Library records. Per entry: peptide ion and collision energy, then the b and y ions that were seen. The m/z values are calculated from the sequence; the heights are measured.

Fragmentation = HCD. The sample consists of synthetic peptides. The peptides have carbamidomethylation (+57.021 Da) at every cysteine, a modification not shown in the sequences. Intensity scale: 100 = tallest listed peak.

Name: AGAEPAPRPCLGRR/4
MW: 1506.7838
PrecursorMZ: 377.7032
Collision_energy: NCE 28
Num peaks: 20
129.066 24 b2
130.085 2 y3(3+)
175.119 15 y1
200.103 4 b3
329.146 1 b4
331.220 1 y2
337.859 3 y8(3+)
361.538 2 y9(3+)
379.708 2 y6(2+)
393.889 100 y10(3+)
424.225 1 b9(2+)
436.903 3 y11(3+)
445.231 1 b13(3+)
460.582 2 y12(3+)
479.590 11 y13(3+)
506.285 29 y8(2+)
541.804 14 y9(2+)
590.330 97 y10(2+)
654.851 7 y11(2+)
758.409 1 y6

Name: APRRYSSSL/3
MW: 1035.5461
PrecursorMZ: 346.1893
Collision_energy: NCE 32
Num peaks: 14
132.102 100 y1
169.097 7 b2
219.134 9 y2
241.153 35 b4(2+)
322.685 13 b5(2+)
325.198 6 b3
356.685 8 y6(2+)
366.201 45 b6(2+)
409.717 51 b7(2+)
453.233 29 b8(2+)
481.299 4 b4
712.362 5 y6
731.395 5 b6
818.427 10 b7

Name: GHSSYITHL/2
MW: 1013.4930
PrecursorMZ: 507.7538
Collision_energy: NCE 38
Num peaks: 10
132.102 23 y1
195.088 100 b2
269.161 56 y2
282.120 14 b3
369.152 3 b4
370.208 22 y3
483.293 3 y4
532.215 7 b5
645.299 7 b6
820.420 6 y7

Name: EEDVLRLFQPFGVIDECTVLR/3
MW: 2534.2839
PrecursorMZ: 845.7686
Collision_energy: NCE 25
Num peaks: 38
175.119 9 y1
259.092 8 b2
288.203 12 y2
374.119 4 b3
387.271 4 y3
428.232 2 b7(2+)
473.188 5 b4
488.319 7 y4
501.766 2 b8(2+)
503.255 15 y8(2+)
552.790 5 y9(2+)
565.796 32 b9(2+)
581.300 6 y10(2+)
614.322 17 b10(2+)
648.350 12 y5
687.856 7 b11(2+)
703.361 96 y12(2+)
716.367 42 b12(2+)
742.373 7 b6
765.901 41 b13(2+)
767.390 8 y13(2+)
777.392 24 y6
822.443 7 b14(2+)
855.457 7 b7
892.419 98 y7
975.517 10 y16(2+)
1002.525 30 b8
1005.503 100 y8
1032.059 9 y17(2+)
1104.572 14 y9
1130.584 89 b9
1139.107 12 y19(2+)
1161.593 48 y10
1308.662 8 y11
1374.705 4 b11
1405.714 38 y12
1431.727 12 b12
1530.795 10 b13

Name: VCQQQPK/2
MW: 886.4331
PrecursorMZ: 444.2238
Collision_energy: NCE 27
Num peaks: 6
244.166 36 y2
260.106 25 b2
394.690 100 y6(2+)
500.283 18 y4
628.341 77 y5
788.372 29 y6

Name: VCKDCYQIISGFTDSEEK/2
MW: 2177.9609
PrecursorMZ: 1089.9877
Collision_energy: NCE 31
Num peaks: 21
147.113 5 y1
260.106 36 b2
276.155 18 y2
388.201 5 b3
492.230 35 y4
503.228 27 b4
607.257 17 y5
663.259 23 b5
708.305 23 y6
826.322 9 b6
912.395 39 y8
954.381 21 b7
960.438 31 y16(2+)
999.427 100 y9
1040.453 23 y17(2+)
1067.465 35 b8
1112.511 77 y10
1180.549 18 b9
1225.595 30 y11
1353.653 15 y12
1516.717 8 y13

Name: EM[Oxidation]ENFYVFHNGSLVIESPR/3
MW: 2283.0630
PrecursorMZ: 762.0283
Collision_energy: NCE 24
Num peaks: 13
272.172 28 y2
277.085 17 b2
601.330 35 y5
604.823 32 y11(2+)
678.357 91 y12(2+)
700.399 32 y6
727.891 60 y13(2+)
809.423 100 y14(2+)
882.957 58 y15(2+)
939.979 37 y16(2+)
957.536 18 y9
1004.500 99 y17(2+)
1071.579 15 y10

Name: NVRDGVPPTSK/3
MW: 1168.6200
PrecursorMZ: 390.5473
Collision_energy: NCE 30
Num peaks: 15
147.113 14 y1
214.119 2 b2
216.626 4 y4(2+)
234.145 20 y2
265.153 68 y5(2+)
271.638 2 b5(2+)
335.193 15 y3
370.220 4 b3
432.245 72 y4
478.762 4 y9(2+)
485.247 6 b4
528.296 4 y10(2+)
529.298 100 y5
542.268 80 b5
641.337 50 b6